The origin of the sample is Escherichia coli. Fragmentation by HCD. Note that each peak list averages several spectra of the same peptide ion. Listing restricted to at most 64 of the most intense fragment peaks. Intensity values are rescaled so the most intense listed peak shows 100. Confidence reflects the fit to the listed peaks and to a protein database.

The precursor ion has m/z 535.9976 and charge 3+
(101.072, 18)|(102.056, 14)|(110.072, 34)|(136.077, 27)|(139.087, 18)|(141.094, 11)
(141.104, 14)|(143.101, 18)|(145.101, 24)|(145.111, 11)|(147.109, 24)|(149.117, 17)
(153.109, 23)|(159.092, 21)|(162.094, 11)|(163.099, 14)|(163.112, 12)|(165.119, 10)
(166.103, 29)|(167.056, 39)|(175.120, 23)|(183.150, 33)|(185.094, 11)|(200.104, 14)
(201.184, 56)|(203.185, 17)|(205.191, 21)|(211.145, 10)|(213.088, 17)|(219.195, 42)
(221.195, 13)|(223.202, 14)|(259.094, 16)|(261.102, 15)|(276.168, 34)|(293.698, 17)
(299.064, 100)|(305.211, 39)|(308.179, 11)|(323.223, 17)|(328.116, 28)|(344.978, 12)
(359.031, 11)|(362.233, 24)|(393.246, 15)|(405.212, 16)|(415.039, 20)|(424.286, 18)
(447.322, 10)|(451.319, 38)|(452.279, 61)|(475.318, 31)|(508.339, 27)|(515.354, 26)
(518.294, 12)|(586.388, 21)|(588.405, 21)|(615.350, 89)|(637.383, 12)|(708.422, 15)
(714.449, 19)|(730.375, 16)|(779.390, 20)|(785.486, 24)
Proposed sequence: [+304.2054]-PIAQALAEGK[+304.2054] (prob. 0.90)
Bonds covered: 8 of 9
Source protein: DNA-binding protein StpA (stpA, P0ACG1)
Taxon: Escherichia coli
Residues whose order the peaks leave open: P1-I2
Assignments: 451.319 -> y1, 508.339 -> y2, 637.383 -> y3, 708.422 -> y4, 515.354 -> b2, 586.388 -> b3, 714.449 -> b4, 785.486 -> b5, 101.072 -> imm(Q), 102.056 -> imm(E), 305.211 -> cleaved tag